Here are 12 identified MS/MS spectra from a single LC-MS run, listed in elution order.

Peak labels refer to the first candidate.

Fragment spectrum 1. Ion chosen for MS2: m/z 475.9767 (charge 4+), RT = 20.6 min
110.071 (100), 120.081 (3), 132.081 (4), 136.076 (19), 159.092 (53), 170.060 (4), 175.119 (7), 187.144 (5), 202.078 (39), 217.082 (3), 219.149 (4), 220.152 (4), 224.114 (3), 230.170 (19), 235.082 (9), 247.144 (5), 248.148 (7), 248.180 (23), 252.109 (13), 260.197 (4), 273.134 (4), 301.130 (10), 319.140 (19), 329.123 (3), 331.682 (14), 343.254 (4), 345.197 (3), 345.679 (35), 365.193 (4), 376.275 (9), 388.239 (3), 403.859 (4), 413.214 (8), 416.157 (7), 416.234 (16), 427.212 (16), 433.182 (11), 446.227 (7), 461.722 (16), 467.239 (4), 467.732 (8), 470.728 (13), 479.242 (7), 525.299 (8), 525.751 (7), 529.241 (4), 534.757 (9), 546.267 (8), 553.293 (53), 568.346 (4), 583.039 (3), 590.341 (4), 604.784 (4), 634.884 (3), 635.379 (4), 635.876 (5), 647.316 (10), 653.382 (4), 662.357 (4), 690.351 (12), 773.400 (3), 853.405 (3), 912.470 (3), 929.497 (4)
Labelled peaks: 319.140 [y2 +HY]; 433.182 [y3 +N]; 546.267 [y4 +I]; 647.316 [y5 +T]; 416.234 [b2 +[TMT6plex]-GE]; 553.293 [b3 +H]; 690.351 [b4 +H]; 345.679 [b4++]; 427.212 [b5++ +Y]; 470.728 [b6++ +S]; 534.757 [b7++ +Q]; 301.130 [y2-H2O]; 416.157 [y3-NH3]; 529.241 [y4-NH3]; 461.722 [b6-H2O++]; 525.751 [b7-H2O++]; 388.239 [a2]; 525.299 [a3]; 662.357 [a4]; 224.114 [NH-CO internal]; 252.109 [NH internal]; 365.193 [INH internal]; 110.071 [imm(H)]; 136.076 [imm(Y)]; 159.092 [imm(W)]; 230.170 [intact tag]
Top hit: [TMT6plex]-GEHHYSQWTINHY
Estimated probability: 99%
Calculated monoisotopic mass: 1899.8855 Da; Specificity: one end was not made by the enzyme

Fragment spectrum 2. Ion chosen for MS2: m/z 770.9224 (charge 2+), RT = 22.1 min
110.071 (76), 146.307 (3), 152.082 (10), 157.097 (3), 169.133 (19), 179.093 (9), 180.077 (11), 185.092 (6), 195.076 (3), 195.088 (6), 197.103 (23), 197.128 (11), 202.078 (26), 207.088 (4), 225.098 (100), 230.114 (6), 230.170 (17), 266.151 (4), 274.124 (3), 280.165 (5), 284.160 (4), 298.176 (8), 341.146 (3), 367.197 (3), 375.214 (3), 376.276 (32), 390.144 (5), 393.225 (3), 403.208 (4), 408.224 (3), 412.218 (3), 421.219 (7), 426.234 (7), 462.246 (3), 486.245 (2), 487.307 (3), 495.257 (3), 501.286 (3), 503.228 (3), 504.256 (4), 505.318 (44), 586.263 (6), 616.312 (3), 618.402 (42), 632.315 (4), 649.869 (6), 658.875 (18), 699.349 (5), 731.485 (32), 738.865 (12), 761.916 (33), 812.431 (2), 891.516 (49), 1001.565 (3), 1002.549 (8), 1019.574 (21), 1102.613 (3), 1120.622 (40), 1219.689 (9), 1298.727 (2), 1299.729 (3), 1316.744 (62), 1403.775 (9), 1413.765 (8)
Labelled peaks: 376.276 [y1 +K[TMT6plex]]; 505.318 [y2 +E]; 618.402 [y3 +I]; 731.485 [y4 +L]; 891.516 [y5 +C[Carbamidomethyl]]; 1019.574 [y6 +Q]; 1120.622 [y7 +T]; 1219.689 [y8 +V]; 1316.744 [y9 +P]; 658.875 [y9++]; 1403.775 [y10 +S]; 225.098 [b2 +HS]; 421.219 [b4 +PV]; 487.307 [y2-H2O]; 1001.565 [y6-H2O]; 1002.549 [y6-NH3]; 501.286 [y6-H2O++]; 1102.613 [y7-H2O]; 1298.727 [y9-H2O]; 649.869 [y9-H2O++]; 207.088 [b2-H2O]; 403.208 [b4-H2O]; 504.256 [b5-H2O]; 632.315 [b6-H2O]; 197.103 [a2]; 393.225 [a4]; 761.916 [precursor-H2O++]; 157.097 [SP-CO internal]; 169.133 [PV-CO internal]; 185.092 [SP internal]; 197.128 [PV internal]; 230.114 [TQ internal]; 266.151 [SPV-H2O internal]; 274.124 [C[Carbamidomethyl]L internal]; 280.165 [PVT-H2O internal]; 284.160 [SPV internal]; 298.176 [PVT internal]; 390.144 [TQC[Carbamidomethyl] internal]; 426.234 [PVTQ internal]; 503.228 [TQC[Carbamidomethyl]L internal]; 586.263 [PVTQC[Carbamidomethyl] internal]; 699.349 [PVTQC[Carbamidomethyl]L internal]; 110.071 [imm(H)]; 230.170 [intact tag]; 1299.729 [y9-H2O iso1]
Top hit: HSPVTQC[Carbamidomethyl]LIEK[TMT6plex]
Estimated probability: 99%
Calculated monoisotopic mass: 1539.8282 Da

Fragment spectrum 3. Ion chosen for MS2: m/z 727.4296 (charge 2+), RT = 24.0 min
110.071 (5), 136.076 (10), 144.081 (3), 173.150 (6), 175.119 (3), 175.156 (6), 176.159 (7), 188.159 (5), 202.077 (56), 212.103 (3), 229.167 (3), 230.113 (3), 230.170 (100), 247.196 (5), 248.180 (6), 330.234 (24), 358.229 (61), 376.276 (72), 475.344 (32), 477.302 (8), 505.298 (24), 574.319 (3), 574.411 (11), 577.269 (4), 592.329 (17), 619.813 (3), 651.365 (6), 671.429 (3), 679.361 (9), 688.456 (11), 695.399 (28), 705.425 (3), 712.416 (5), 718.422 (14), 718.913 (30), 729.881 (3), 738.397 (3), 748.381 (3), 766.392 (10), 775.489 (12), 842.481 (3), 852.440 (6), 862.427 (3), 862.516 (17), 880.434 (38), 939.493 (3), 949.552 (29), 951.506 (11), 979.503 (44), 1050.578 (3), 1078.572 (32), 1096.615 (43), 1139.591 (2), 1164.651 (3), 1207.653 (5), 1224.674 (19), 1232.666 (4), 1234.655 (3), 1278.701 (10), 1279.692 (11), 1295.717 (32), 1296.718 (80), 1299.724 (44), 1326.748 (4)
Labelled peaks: 376.276 [y1 +K[TMT6plex]]; 475.344 [y2 +V]; 574.411 [y3 +V]; 688.456 [y4 +N]; 775.489 [y5 +S]; 862.516 [y6 +S]; 949.552 [y7 +S]; 1096.615 [y8 +F]; 358.229 [b1 +[TMT6plex]-Q]; 505.298 [b2 +F]; 592.329 [b3 +S]; 679.361 [b4 +S]; 766.392 [b5 +S]; 880.434 [b6 +N]; 979.503 [b7 +V]; 1078.572 [b8 +V]; 671.429 [y4-NH3]; 574.319 [b3-H2O]; 748.381 [b5-H2O]; 862.427 [b6-H2O]; 330.234 [a1]; 477.302 [a2]; 651.365 [a4]; 738.397 [a5]; 852.440 [a6]; 951.506 [a7]; 1050.578 [a8]; 718.422 [precursor-H2O++]; 718.913 [precursor-NH3++]; 230.170 [intact tag]
Top hit: [TMT6plex]-QFSSSNVVK[TMT6plex]
Estimated probability: 90%
Calculated monoisotopic mass: 1452.8342 Da

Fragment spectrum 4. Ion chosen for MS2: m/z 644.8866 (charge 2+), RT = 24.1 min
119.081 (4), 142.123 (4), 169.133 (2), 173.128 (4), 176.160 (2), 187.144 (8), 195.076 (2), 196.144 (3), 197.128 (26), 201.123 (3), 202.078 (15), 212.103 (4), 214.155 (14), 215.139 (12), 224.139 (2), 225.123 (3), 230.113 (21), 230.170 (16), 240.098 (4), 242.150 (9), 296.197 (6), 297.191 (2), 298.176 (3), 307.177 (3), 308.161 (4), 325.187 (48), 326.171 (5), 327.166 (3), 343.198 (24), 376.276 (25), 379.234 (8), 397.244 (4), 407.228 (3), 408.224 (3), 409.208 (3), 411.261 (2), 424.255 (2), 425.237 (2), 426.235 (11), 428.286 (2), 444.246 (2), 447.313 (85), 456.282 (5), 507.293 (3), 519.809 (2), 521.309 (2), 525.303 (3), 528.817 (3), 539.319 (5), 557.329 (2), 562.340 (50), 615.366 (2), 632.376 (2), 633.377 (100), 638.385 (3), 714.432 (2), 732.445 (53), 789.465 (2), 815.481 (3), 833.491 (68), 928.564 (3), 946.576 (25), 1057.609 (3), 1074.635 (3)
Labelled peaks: 376.276 [y1 +K[TMT6plex]]; 447.313 [y2 +A]; 562.340 [y3 +D]; 633.377 [y4 +A]; 732.445 [y5 +V]; 833.491 [y6 +T]; 946.576 [y7 +L]; 1074.635 [y8 +Q]; 215.139 [b2 +LT]; 343.198 [b3 +Q]; 456.282 [b4 +L]; 557.329 [b5 +T]; 615.366 [y4-H2O]; 714.432 [y5-H2O]; 815.481 [y6-H2O]; 928.564 [y7-H2O]; 1057.609 [y8-NH3]; 528.817 [y8-H2O++]; 197.128 [b2-H2O]; 325.187 [b3-H2O]; 326.171 [b3-NH3]; 539.319 [b5-H2O]; 638.385 [b6-H2O]; 187.144 [a2]; 428.286 [a4]; 173.128 [TV-CO internal]; 201.123 [TV internal]; 212.103 [TQ-H2O internal]; 214.155 [QL-CO internal]; 230.113 [TQ internal]; 242.150 [QL internal]; 444.246 [TQLT internal]; 230.170 [intact tag]
Top hit: LTQLTVADAK[TMT6plex]
Estimated probability: 99%
Calculated monoisotopic mass: 1287.7601 Da

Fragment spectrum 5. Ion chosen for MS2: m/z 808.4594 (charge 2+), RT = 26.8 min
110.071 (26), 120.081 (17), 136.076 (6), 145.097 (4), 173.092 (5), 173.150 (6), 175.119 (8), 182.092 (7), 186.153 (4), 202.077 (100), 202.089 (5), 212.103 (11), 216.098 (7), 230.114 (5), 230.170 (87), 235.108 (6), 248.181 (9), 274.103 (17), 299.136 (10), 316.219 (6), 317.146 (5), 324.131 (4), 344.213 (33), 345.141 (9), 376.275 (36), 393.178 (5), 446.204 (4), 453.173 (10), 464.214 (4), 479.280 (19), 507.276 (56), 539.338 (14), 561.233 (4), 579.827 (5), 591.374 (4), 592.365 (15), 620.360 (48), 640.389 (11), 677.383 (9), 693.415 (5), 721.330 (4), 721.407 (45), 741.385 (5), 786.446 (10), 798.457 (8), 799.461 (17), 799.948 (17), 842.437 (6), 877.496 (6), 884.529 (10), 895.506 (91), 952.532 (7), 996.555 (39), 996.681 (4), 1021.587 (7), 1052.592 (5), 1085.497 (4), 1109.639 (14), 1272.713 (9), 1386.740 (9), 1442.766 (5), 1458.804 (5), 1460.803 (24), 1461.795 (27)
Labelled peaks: 376.275 [y1 +K[TMT6plex]]; 539.338 [y2 +Y]; 640.389 [y3 +T]; 798.457 [y5 +GT]; 895.506 [y6 +P]; 996.555 [y7 +T]; 1109.639 [y8 +I]; 1272.713 [y9 +Y]; 344.213 [b1 +[TMT6plex]-N]; 507.276 [b2 +Y]; 620.360 [b3 +I]; 721.407 [b4 +T]; 877.496 [y6-H2O]; 316.219 [a1]; 479.280 [a2]; 592.365 [a3]; 693.415 [a4]; 799.948 [precursor-NH3++]; 136.076 [imm(Y)]; 230.170 [intact tag]
Top hit: [TMT6plex]-NYITPGTTYK[TMT6plex]
Estimated probability: 99%
Calculated monoisotopic mass: 1614.9023 Da; Specificity: one end was not made by the enzyme

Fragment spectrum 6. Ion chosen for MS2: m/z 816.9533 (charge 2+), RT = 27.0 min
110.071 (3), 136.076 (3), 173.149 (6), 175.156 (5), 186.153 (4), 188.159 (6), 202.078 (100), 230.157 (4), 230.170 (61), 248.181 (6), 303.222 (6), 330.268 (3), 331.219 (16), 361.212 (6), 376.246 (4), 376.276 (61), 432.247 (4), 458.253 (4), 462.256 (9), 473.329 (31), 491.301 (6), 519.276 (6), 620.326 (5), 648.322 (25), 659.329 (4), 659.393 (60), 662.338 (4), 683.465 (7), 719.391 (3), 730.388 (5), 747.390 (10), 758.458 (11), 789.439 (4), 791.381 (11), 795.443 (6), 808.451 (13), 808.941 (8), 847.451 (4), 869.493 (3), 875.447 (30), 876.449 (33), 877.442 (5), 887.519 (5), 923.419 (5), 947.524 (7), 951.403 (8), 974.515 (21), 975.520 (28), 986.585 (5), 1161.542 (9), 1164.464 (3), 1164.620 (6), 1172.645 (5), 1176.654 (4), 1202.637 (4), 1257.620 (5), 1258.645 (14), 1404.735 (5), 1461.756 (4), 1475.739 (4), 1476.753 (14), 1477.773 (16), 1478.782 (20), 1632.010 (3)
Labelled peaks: 376.276 [y1 +K[TMT6plex]]; 491.301 [y2 +D]; 659.393 [y4 +PA]; 758.458 [y5 +V]; 331.219 [b1 +[TMT6plex]-T]; 462.256 [b2 +M]; 519.276 [b3 +G]; 648.322 [b4 +E]; 747.390 [b5 +V]; 875.447 [b6 +Q]; 974.515 [b7 +V]; 1257.620 [b10 +PAD]; 869.493 [y6-NH3]; 303.222 [a1]; 620.326 [a4]; 719.391 [a5]; 847.451 [a6]; 230.170 [intact tag]; 876.449 [b6 iso1]
Top hit: [TMT6plex]-TMGEVQVPADK[TMT6plex]
Estimated probability: 99%
Calculated monoisotopic mass: 1631.8958 Da; Specificity: one end was not made by the enzyme

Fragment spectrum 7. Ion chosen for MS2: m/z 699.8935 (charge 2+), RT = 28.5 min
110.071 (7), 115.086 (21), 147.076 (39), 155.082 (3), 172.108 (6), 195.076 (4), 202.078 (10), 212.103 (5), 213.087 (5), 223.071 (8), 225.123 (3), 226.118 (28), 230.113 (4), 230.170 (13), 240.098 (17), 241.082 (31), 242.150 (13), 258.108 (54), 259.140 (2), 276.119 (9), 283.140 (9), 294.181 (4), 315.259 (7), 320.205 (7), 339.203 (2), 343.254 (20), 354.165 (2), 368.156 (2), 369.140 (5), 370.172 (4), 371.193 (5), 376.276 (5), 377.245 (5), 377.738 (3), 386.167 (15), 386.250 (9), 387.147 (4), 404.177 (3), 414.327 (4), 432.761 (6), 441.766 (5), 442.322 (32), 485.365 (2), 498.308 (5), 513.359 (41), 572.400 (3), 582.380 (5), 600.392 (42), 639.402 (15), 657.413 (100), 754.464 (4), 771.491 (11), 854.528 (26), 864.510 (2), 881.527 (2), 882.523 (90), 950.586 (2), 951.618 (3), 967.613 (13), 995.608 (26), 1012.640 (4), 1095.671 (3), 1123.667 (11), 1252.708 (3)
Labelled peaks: 147.076 [y1 +Q]; 276.119 [y2 +E]; 404.177 [y3 +Q]; 343.254 [b1 +[TMT6plex]-L]; 442.322 [b2 +V]; 513.359 [b3 +A]; 600.392 [b4 +S]; 657.413 [b5 +G]; 754.464 [b6 +P]; 882.523 [b7 +Q]; 995.608 [b8 +L]; 1123.667 [b9 +Q]; 1252.708 [b10 +E]; 258.108 [y2-H2O]; 386.167 [y3-H2O]; 387.147 [y3-NH3]; 582.380 [b4-H2O]; 639.402 [b5-H2O]; 864.510 [b7-H2O]; 315.259 [a1]; 414.327 [a2]; 485.365 [a3]; 572.400 [a4]; 854.528 [a7]; 967.613 [a8]; 1095.671 [a9]; 155.082 [GP internal]; 226.118 [PQ internal]; 242.150 [QL internal]; 283.140 [GPQ internal]; 339.203 [PQL internal]; 370.172 [SGPQ internal]; 371.193 [LQE internal]; 230.170 [intact tag]
Top hit: [TMT6plex]-LVASGPQLQEQ
Estimated probability: 99%
Calculated monoisotopic mass: 1397.7717 Da; Specificity: one end was not made by the enzyme

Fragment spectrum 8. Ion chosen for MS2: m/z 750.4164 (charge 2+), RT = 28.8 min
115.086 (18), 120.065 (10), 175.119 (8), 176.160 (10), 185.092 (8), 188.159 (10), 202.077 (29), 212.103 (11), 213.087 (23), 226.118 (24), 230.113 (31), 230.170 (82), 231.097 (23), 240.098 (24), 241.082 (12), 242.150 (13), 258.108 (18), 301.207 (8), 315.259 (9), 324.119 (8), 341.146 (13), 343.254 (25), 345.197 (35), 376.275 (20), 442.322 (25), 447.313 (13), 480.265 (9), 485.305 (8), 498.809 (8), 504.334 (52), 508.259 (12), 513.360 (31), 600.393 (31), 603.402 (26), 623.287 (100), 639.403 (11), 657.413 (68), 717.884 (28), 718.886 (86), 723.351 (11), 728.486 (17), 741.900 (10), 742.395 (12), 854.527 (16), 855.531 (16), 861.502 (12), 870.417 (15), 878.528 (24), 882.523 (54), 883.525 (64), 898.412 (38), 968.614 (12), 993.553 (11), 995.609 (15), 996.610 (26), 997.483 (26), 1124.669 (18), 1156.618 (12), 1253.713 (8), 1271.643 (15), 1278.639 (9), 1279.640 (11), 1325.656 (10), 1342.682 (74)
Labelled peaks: 120.065 [y1 +T]; 343.254 [b1 +[TMT6plex]-L]; 442.322 [b2 +V]; 513.360 [b3 +A]; 600.393 [b4 +S]; 657.413 [b5 +G]; 882.523 [b7 +PQ]; 995.609 [b8 +L]; 230.113 [y2-H2O]; 231.097 [y2-NH3]; 639.403 [b5-H2O]; 315.259 [a1]; 854.527 [a7]; 741.900 [precursor-NH3++]; 230.170 [intact tag]; 742.395 [precursor-NH3++ iso1]; 855.531 [a7 iso1]
Top hit: [TMT6plex]-LVASGPQLQEQT
Estimated probability: 98%
Calculated monoisotopic mass: 1498.8194 Da; Specificity: one end was not made by the enzyme

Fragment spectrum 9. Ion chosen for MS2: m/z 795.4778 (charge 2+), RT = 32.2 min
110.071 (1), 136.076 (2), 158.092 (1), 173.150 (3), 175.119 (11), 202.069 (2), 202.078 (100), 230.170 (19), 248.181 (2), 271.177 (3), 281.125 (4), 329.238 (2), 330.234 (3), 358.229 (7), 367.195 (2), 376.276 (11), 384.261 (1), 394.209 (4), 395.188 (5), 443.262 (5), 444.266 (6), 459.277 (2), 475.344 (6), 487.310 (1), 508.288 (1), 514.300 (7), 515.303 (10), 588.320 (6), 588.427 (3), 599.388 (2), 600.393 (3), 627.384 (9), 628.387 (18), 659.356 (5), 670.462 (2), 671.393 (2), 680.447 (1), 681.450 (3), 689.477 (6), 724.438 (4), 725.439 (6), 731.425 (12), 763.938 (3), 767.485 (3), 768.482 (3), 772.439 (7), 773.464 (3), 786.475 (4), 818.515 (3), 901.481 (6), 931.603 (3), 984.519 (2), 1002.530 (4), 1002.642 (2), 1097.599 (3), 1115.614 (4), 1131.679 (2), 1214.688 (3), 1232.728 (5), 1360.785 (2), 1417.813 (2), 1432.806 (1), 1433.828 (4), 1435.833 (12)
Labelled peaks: 376.276 [y1 +K[TMT6plex]]; 475.344 [y2 +V]; 588.427 [y3 +I]; 689.477 [y4 +T]; 818.515 [y5 +E]; 931.603 [y6 +L]; 1002.642 [y7 +A]; 1131.679 [y8 +E]; 1232.728 [y9 +T]; 358.229 [b1 +[TMT6plex]-Q]; 459.277 [b2 +T]; 588.320 [b3 +E]; 659.356 [b4 +A]; 772.439 [b5 +L]; 901.481 [b6 +E]; 1002.530 [b7 +T]; 1115.614 [b8 +I]; 1214.688 [b9 +V]; 984.519 [b7-H2O]; 1097.599 [b8-H2O]; 330.234 [a1]; 786.475 [precursor-H2O++]; 230.170 [intact tag]
Top hit: [TMT6plex]-QTEALETIVK[TMT6plex]
Estimated probability: 99%
Calculated monoisotopic mass: 1588.9442 Da; Specificity: one end was not made by the enzyme

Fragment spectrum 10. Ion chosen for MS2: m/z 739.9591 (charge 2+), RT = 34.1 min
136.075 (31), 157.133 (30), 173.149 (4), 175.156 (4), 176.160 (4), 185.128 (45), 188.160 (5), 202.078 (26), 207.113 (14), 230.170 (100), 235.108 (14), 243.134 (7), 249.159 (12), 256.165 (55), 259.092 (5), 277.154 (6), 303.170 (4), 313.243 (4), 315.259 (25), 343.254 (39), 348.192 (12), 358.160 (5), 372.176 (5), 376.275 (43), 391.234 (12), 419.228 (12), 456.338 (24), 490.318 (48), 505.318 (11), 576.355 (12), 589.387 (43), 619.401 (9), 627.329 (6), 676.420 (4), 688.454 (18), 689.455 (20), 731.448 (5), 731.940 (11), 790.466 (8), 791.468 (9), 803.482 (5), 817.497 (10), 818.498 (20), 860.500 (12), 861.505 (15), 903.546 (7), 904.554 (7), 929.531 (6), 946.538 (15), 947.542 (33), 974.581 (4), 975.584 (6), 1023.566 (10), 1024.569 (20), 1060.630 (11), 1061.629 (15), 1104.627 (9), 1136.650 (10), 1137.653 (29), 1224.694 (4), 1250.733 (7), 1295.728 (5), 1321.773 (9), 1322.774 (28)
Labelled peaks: 376.275 [y1 +K[TMT6plex]]; 505.318 [y2 +E]; 576.355 [y3 +A]; 803.482 [y5 +NL]; 860.500 [y6 +G]; 1023.566 [y7 +Y]; 1136.650 [y8 +L]; 343.254 [b1 +[TMT6plex]-I]; 456.338 [b2 +L]; 619.401 [b3 +Y]; 676.420 [b4 +G]; 790.466 [b5 +N]; 903.546 [b6 +L]; 974.581 [b7 +A]; 315.259 [a1]; 136.075 [imm(Y)]; 230.170 [intact tag]; 904.554 [b6 iso1]
Top hit: [TMT6plex]-ILYGNLAEK[TMT6plex]
Estimated probability: 90%
Calculated monoisotopic mass: 1477.8910 Da

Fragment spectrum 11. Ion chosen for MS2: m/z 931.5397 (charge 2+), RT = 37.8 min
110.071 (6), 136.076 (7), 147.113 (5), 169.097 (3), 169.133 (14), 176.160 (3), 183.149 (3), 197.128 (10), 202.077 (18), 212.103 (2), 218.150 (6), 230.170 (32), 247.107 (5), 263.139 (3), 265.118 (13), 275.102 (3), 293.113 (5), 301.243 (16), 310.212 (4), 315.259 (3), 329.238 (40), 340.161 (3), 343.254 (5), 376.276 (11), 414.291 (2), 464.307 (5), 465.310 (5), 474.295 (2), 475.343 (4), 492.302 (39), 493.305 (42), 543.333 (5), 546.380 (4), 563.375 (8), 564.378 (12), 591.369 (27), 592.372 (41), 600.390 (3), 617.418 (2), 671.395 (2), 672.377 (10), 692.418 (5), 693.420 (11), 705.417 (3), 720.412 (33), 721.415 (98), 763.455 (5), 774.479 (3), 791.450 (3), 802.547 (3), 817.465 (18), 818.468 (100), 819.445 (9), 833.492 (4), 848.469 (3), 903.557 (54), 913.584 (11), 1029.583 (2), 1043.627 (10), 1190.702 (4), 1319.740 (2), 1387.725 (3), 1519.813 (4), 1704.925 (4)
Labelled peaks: 376.276 [y1 +K[TMT6plex]]; 475.343 [y2 +V]; 546.380 [y3 +A]; 617.418 [y4 +A]; 833.492 [y6 +SE]; 1043.627 [y8 +PI]; 1190.702 [y9 +F]; 1319.740 [y10 +E]; 1519.813 [y12 +AE]; 343.254 [b1 +[TMT6plex]-I]; 414.291 [b2 +A]; 543.333 [b3 +E]; 672.377 [b4 +E]; 819.445 [b5 +F]; 1029.583 [b7 +PI]; 1387.725 [b11]; 600.390 [y4-NH3]; 315.259 [a1]; 791.450 [a5]; 230.170 [intact tag]
Top hit: [TMT6plex]-IAEEFPISEAAVK[TMT6plex]
Estimated probability: 90%
Calculated monoisotopic mass: 1861.0603 Da; Specificity: one end was not made by the enzyme

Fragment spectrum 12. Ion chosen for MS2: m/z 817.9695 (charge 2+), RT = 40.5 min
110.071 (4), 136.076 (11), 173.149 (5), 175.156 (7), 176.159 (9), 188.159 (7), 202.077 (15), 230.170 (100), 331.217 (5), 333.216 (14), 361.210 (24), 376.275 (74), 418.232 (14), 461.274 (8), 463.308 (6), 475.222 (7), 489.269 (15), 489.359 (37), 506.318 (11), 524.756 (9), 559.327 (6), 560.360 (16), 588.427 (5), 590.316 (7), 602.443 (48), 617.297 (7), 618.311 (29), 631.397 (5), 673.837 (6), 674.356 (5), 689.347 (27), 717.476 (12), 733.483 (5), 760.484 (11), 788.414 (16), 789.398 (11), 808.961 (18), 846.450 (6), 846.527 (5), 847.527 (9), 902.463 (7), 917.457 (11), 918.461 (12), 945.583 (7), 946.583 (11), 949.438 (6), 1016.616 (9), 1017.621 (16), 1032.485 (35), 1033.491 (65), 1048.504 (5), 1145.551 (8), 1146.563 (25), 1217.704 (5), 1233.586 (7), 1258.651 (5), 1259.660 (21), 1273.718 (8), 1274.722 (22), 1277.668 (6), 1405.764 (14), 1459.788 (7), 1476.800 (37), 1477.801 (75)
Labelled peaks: 376.275 [y1 +K[TMT6plex]]; 489.359 [y2 +L]; 602.443 [y3 +L]; 717.476 [y4 +D]; 945.583 [y6 +VE]; 1016.616 [y7 +A]; 1273.718 [y10 +GAE]; 361.210 [b1 +[TMT6plex]-M]; 418.232 [b2 +G]; 489.269 [b3 +A]; 618.311 [b4 +E]; 689.347 [b5 +A]; 788.414 [b6 +V]; 917.457 [b7 +E]; 1032.485 [b8 +D]; 1258.651 [b10 +LL]; 333.216 [a1]; 461.274 [a3]; 590.316 [a4]; 230.170 [intact tag]; 918.461 [b7 iso1]; 946.583 [y6 iso1]; 1017.621 [y7 iso1]; 1033.491 [b8 iso1]; 1259.660 [b10 iso1]; 1274.722 [y10 iso1]
Top hit: [TMT6plex]-MGAEAVEDLLK[TMT6plex] via the M+1 peak
Estimated probability: 99%
Calculated monoisotopic mass: 1632.9162 Da

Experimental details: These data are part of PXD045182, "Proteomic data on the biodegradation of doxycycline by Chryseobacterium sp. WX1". The sample under study is from Chryseobacterium sp. P567. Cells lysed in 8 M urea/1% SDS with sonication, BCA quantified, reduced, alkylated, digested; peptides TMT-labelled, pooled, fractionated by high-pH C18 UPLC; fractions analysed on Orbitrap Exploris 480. Conditions of this sample: strain: WX1; material: cells; time: 24 h; medium: doxycycline degradation medium. The proteins underwent trypsin digestion. Acquisition details: instrument Orbitrap Exploris 480, fragmentation HCD.